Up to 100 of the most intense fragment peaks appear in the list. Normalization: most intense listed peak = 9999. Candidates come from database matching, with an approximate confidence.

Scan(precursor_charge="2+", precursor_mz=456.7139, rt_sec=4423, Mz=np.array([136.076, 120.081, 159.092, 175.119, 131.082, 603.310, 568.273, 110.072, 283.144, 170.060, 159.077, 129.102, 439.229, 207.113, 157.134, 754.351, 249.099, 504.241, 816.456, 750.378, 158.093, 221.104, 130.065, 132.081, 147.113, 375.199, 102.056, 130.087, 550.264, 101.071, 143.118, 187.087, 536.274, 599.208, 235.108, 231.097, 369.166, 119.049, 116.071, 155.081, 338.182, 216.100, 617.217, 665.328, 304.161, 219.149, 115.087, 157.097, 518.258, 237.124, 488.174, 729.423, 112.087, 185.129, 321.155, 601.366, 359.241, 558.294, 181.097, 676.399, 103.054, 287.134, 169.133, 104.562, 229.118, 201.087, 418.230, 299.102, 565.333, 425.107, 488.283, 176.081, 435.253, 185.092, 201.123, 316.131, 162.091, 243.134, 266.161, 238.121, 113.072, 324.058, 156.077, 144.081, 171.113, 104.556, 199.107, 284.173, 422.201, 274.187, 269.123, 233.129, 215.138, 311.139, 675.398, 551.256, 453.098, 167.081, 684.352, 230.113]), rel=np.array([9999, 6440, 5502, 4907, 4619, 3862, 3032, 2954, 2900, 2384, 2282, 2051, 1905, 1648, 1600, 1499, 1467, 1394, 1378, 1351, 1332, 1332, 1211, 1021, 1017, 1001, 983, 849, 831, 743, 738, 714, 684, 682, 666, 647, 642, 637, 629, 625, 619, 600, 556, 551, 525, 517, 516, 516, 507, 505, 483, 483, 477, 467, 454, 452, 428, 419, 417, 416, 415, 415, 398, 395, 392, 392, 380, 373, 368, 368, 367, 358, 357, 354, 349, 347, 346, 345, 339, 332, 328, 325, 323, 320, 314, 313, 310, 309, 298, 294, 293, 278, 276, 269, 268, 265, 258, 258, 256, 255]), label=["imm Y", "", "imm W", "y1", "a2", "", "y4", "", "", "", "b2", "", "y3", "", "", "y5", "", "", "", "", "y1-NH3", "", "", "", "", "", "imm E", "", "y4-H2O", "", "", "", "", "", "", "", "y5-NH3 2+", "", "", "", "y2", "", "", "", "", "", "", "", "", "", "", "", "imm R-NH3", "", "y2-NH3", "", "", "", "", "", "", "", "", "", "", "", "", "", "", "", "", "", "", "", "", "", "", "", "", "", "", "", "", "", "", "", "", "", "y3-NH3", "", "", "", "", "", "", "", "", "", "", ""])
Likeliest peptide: SAWETYR
Match confidence: 0.99
Modifications: none
Chemical formula: C41H57N11O13
Theoretical neutral mass: 911.4137 Da
Mass error: -0.5 ppm
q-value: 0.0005
Organism: Bordetella bronchiseptica
Precursor neutral mass: 911.413 Da
Likely co-fragmented peptide: YFVEAER/2 at m/z 457.23, with 304.161 [y2], 311.139 [b2], 375.199 [y3], 504.241 [y4], 603.310 [y5], 750.378 [y6]

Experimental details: The sample under study is from Bordetella bronchiseptica. Cleaved with trypsin. The instrument in this experiment was Q Exactive.